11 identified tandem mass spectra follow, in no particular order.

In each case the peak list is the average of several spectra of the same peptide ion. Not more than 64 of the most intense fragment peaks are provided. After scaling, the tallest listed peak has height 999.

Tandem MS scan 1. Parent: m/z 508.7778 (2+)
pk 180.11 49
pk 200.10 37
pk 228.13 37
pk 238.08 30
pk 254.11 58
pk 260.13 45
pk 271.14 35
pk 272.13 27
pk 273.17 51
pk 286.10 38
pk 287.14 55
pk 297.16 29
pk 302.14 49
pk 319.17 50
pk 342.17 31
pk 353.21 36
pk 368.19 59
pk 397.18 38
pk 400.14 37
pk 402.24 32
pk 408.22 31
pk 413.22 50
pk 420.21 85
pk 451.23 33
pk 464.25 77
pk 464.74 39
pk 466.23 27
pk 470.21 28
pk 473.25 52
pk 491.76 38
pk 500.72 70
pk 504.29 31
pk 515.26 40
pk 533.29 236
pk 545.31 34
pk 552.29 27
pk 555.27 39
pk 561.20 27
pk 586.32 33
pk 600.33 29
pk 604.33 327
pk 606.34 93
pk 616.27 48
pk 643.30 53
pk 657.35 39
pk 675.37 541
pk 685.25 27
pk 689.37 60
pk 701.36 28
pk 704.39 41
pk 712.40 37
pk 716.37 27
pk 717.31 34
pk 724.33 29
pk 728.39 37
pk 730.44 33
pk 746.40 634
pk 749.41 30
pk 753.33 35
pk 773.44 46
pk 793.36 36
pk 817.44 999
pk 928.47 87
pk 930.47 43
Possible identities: {"AQAAAALTSGR": "99%"}
Matched intensity: 68%
Bond coverage: 8 of 10
Order not fixed by the main ion series: S9-R11
Assignments: 200.10 (b2), 254.11 (b3-NH3), 271.14 (b3), 302.14 (y3-NH3), 319.17 (y3), 342.17 (b4), 413.22 (b5), 420.21 (y4), 464.25 (y10-H2O 2+), 464.74 (y10-NH3 2+), 466.23 (b6-H2O), 473.25 (y10 2+), 533.29 (y5), 586.32 (y6-H2O), 604.33 (y6), 657.35 (y7-H2O), 675.37 (y7), 728.39 (y8-H2O), 746.40 (y8), 817.44 (y9), 928.47 (y10-NH3)

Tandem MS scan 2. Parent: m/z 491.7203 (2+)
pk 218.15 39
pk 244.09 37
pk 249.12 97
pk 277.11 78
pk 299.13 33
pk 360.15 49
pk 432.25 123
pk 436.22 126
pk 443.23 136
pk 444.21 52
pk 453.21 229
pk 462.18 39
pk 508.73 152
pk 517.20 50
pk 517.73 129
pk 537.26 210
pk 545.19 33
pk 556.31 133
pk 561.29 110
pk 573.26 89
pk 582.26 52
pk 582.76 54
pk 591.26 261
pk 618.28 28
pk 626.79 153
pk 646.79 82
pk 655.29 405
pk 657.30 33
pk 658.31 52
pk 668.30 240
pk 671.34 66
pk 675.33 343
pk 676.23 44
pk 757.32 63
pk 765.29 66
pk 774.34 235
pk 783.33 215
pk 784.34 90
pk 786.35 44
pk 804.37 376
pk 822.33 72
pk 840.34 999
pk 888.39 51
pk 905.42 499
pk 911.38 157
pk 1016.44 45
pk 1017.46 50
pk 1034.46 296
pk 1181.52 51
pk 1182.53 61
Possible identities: {"AAGDMTSMAK": "99%"}
Matched intensity: 31%
Bond coverage: 7 of 9
Order not fixed by the main ion series: S7-M8, A9-K10
Assignments: 218.15 (y2), 244.09 (internal AGD), 436.22 (y4), 537.26 (y5), 668.30 (y6), 783.33 (y7), 784.34 (y7 13C), 822.33 (y8-H2O), 840.34 (y8), 911.38 (y9)

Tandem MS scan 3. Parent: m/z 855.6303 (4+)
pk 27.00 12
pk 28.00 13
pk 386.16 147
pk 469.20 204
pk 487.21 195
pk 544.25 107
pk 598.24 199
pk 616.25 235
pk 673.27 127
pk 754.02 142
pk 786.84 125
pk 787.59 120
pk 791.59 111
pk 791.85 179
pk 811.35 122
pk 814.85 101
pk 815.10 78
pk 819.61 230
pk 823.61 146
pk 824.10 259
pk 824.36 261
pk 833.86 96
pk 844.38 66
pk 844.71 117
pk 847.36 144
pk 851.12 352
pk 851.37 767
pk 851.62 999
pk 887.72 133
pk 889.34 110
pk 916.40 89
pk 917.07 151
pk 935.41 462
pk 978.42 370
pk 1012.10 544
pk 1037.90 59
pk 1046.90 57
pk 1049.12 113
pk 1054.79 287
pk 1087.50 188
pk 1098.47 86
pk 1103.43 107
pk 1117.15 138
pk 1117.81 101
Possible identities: {"AGEQTEGSEVGDDKDNSNEEIKPEEAQEAWK": "90%"}
Matched intensity: 70%
Bond coverage: 10 of 30
Order not fixed by the main ion series: A1-G2, S8-E9, G11-D12, D13-K22, P23-K31
Assignments: 386.16 (b4), 469.20 (b5-H2O), 487.21 (b5), 544.25 (y9 2+), 598.24 (b6-H2O), 616.25 (b6), 673.27 (b7), 754.02 (y19 3+), 811.35 (y21 3+), 823.61 (y29 4+), 844.38 (y22 3+), 844.71 (y22 3+ 13C), 851.12 (parent-H2O 4+), 851.37 (parent-NH3 4+), 851.62 (parent-NH3 4+ 13C), 889.34 (b9), 916.40 (y24 3+), 935.41 (y25 3+), 978.42 (y26 3+), 1012.10 (y27 3+), 1037.90 (b20-NH3 2+), 1054.79 (y28 3+), 1087.50 (y9)

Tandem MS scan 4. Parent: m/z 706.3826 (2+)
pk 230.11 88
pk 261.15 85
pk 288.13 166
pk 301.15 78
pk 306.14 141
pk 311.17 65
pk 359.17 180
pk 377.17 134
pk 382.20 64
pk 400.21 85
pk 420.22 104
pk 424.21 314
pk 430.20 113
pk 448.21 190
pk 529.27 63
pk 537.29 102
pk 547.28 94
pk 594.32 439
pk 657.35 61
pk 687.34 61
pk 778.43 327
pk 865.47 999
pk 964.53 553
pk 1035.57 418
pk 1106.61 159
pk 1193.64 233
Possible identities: {"AFSAAVSALGIYNK": "99%"}
Matched intensity: 93%
Bond coverage: 10 of 13
Order not fixed by the main ion series: A1-F2, A8-L9, N13-K14
Assignments: 230.11 (internal SAA), 261.15 (y2), 288.13 (b3-H2O), 306.14 (b3), 359.17 (b4-H2O), 377.17 (b4), 420.22 (a5), 424.21 (y3), 430.20 (b5-H2O), 448.21 (b5), 529.27 (b6-H2O), 537.29 (y4), 547.28 (b6), 594.32 (y5), 687.34 (b8-H2O), 778.43 (y7), 865.47 (y8), 964.53 (y9), 1035.57 (y10), 1106.61 (y11), 1193.64 (y12)

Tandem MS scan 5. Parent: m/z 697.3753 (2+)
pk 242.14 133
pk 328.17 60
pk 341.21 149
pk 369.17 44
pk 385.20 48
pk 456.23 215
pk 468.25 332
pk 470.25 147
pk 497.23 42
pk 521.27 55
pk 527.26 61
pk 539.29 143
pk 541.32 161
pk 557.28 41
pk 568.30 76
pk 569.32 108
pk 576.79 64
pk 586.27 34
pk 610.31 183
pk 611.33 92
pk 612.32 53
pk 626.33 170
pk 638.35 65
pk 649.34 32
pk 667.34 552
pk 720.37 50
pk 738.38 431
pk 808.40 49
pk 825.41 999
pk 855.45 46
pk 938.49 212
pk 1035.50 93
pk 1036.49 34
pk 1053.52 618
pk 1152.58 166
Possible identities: {"AAVVDLSAGAAPSHK": "99%"}
Matched intensity: 89%
Bond coverage: 10 of 14
Order not fixed by the main ion series: P12-K15
Assignments: 242.14 (b3), 341.21 (b4), 385.20 (internal AVVD), 456.23 (b5), 468.25 (y4), 521.27 (y5-H2O), 527.26 (y11 2+), 539.29 (y5), 541.32 (a6), 569.32 (b6), 576.79 (y12 2+), 610.31 (y6), 626.33 (y13 2+), 638.35 (b7-H2O), 649.34 (y7-H2O), 667.34 (y7), 720.37 (y8-H2O), 738.38 (y8), 825.41 (y9), 855.45 (b10), 938.49 (y10), 1035.50 (y11-H2O), 1036.49 (y11-NH3), 1053.52 (y11), 1152.58 (y12)

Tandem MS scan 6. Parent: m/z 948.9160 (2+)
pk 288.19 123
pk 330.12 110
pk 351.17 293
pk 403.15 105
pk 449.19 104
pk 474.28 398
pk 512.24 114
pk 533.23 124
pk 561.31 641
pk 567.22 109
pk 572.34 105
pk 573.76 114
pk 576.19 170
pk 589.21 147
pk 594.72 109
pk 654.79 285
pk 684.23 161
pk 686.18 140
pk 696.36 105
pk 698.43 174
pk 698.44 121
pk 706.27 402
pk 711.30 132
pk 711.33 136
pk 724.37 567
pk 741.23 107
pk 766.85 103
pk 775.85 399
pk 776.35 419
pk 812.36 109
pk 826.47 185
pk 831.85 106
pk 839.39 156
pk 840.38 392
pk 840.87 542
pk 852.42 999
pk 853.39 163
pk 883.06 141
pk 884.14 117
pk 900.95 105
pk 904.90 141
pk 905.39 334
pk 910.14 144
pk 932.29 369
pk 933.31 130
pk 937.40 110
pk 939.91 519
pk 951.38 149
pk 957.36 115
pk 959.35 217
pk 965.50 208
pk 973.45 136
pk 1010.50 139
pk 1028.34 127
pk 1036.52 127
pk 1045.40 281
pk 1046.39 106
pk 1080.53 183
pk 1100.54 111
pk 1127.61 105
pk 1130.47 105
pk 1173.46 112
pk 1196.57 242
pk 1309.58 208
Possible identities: {"DLDDENDDIQYSWLR": "99%"}
Matched intensity: 39%
Bond coverage: 8 of 14
Order not fixed by the main ion series: D1-E5, N6-D7, L14-R15
Assignments: 288.19 (y2), 474.28 (y3), 561.31 (y4), 684.23 (b6-H2O), 711.33 (y11-NH3 2+), 724.37 (y5), 852.42 (y6), 932.29 (b8), 933.31 (b8 13C), 939.91 (parent-H2O 2+), 965.50 (y7), 1028.34 (b9-NH3), 1045.40 (b9), 1046.39 (b9 13C), 1080.53 (y8), 1173.46 (b10), 1309.58 (y10)

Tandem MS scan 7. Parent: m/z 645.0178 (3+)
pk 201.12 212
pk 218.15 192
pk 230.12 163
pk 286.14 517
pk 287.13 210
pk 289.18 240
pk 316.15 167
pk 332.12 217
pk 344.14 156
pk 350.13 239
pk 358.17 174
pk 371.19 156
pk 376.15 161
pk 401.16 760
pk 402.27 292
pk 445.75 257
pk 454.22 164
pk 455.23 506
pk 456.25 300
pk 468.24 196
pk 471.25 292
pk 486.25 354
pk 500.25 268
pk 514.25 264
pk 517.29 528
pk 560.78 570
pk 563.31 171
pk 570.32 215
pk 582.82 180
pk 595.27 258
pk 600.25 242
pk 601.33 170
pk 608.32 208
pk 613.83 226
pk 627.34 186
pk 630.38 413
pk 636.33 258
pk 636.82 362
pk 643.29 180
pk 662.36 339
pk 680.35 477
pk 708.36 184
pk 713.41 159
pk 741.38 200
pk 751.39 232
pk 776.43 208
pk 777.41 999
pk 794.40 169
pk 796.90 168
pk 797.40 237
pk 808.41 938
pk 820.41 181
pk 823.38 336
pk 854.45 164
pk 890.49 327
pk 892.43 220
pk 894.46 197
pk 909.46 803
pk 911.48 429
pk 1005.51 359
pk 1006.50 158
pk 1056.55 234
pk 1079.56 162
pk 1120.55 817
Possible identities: {"ALTNAVGNLGITGAYAEAVK": "99%"}
Matched intensity: 33%
Bond coverage: 11 of 19
Order not fixed by the main ion series: A1-A5, A16-K20
Assignments: 287.13 (internal TNA), 371.19 (internal AEAV), 454.22 (b5-NH3), 455.23 (y9 2+), 471.25 (b5), 517.29 (y5), 570.32 (b6), 627.34 (b7), 680.35 (y6), 741.38 (b8), 751.39 (y7), 808.41 (y8), 892.43 (y9-NH3), 894.46 (b10-NH3), 909.46 (y9), 911.48 (b10), 1005.51 (y10-NH3), 1006.50 (y10-NH3 13C), 1079.56 (y11)

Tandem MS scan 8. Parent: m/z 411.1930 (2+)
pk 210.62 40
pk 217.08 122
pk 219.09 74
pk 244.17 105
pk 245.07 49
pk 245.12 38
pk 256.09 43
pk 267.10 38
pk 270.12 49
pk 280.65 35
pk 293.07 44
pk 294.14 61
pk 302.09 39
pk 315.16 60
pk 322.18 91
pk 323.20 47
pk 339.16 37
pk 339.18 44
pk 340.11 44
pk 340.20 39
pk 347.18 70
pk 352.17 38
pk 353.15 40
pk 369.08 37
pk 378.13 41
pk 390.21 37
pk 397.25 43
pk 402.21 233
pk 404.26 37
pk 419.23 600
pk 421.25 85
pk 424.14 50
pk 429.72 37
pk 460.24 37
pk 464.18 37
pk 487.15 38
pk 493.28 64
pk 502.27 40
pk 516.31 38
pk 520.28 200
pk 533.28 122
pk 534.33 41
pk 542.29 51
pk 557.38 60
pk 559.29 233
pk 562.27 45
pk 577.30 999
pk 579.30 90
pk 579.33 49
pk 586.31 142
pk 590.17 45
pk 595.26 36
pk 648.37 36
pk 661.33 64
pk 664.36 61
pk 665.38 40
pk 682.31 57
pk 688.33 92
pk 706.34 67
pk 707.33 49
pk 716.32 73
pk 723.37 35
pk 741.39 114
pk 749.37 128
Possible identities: {"DEGTPFR": "99%"}
Matched intensity: 50%
Bond coverage: 5 of 6
Order not fixed by the main ion series: F6-R7
Assignments: 217.08 (a2), 245.07 (b2), 245.12 (internal PF), 302.09 (b3), 322.18 (y2), 402.21 (y3-NH3), 419.23 (y3), 502.27 (y4-H2O), 520.28 (y4), 559.29 (y5-H2O), 577.30 (y5), 688.33 (y6-H2O), 706.34 (y6)

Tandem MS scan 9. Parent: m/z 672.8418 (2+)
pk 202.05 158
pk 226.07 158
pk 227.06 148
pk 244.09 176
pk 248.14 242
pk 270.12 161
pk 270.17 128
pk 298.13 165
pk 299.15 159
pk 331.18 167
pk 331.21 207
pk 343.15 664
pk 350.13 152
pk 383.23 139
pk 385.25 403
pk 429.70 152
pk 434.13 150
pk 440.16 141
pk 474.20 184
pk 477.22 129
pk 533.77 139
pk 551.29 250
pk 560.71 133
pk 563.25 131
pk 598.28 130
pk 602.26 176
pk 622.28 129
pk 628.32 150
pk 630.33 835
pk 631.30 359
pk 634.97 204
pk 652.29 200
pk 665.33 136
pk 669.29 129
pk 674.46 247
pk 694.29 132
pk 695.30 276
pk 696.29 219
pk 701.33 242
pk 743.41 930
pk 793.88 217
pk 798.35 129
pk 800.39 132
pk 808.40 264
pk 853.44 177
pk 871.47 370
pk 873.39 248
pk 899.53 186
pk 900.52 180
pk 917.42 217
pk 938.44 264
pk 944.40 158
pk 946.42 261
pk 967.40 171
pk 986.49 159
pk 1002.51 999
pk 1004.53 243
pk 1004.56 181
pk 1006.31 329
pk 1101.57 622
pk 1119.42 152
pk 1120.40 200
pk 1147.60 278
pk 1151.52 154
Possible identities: {"DQVMQLNMPIR": "99%"}
Matched intensity: 37%
Bond coverage: 6 of 10
Order not fixed by the main ion series: D1-Q2, N7-M8, P9-R11
Assignments: 226.07 (b2-H2O), 244.09 (b2), 343.15 (b3), 385.25 (y3), 474.20 (b4), 551.29 (y9 2+), 602.26 (b5), 630.33 (y5), 743.41 (y6), 871.47 (y7), 1002.51 (y8), 1101.57 (y9)

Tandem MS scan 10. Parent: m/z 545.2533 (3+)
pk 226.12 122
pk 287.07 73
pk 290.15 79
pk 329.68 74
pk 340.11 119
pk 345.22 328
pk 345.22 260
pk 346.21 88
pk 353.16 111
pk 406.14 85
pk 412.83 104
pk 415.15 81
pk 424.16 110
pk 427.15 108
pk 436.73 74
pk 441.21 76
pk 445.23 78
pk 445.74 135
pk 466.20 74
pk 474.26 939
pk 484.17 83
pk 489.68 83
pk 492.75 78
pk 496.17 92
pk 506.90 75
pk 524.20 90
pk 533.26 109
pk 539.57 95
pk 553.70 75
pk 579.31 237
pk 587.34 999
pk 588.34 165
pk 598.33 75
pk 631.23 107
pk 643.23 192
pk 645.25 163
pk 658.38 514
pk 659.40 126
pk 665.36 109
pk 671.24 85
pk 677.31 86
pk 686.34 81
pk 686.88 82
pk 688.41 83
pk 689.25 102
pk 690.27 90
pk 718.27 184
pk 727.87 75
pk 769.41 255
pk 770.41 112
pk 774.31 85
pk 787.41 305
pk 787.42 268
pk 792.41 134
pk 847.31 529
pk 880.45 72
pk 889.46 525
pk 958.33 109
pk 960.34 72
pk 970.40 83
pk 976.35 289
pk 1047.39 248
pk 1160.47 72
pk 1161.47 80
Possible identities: {"DSHSSFGEEALEGIR": "99%"}
Matched intensity: 58%
Bond coverage: 9 of 14
Order not fixed by the main ion series: S2-H3, S5-G7, G13-R15
Assignments: 340.11 (b3), 345.22 (y3), 415.15 (b8-H2O 2+), 424.16 (b8 2+), 427.15 (b4), 474.26 (y4), 496.17 (b5-H2O), 506.90 (y14 3+), 524.20 (b10 2+), 539.57 (parent-NH3 3+), 587.34 (y5), 588.34 (y5 13C), 643.23 (b6-H2O), 645.25 (b12 2+), 658.38 (y6), 690.27 (a7), 718.27 (b7), 769.41 (y7-H2O), 770.41 (y7-NH3), 787.42 (y7), 847.31 (b8), 958.33 (b9-H2O), 976.35 (b9), 1047.39 (b10), 1160.47 (b11), 1161.47 (b11 13C)

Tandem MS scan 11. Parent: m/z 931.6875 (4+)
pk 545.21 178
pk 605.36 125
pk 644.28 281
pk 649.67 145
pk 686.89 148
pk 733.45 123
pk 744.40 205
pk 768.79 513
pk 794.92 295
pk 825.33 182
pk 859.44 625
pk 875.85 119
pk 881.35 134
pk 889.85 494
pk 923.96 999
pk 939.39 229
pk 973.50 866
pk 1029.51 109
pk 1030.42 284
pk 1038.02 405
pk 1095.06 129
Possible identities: {"DKDGEVGDDVFDEDLEVEETDNPELSVKPVYVK": "90%"}
Matched intensity: 92%
Bond coverage: 13 of 32
Order not fixed by the main ion series: D1-E5, G7-V10, F11-D14, N22-V27, P29-K33
Assignments: 545.21 (b5), 605.36 (y5), 644.28 (b6), 686.89 (y12 2+), 733.45 (y6), 744.40 (y13 2+), 768.79 (b14 2+), 794.92 (y14 2+), 825.33 (b15 2+), 859.44 (y15 2+), 889.85 (b16 2+), 923.96 (y16 2+), 939.39 (b17 2+), 973.50 (y17 2+), 1029.51 (y18-NH3 2+), 1030.42 (b10), 1038.02 (y18 2+)

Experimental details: The sample material stems from Zea mays. Ions fragmented via CID.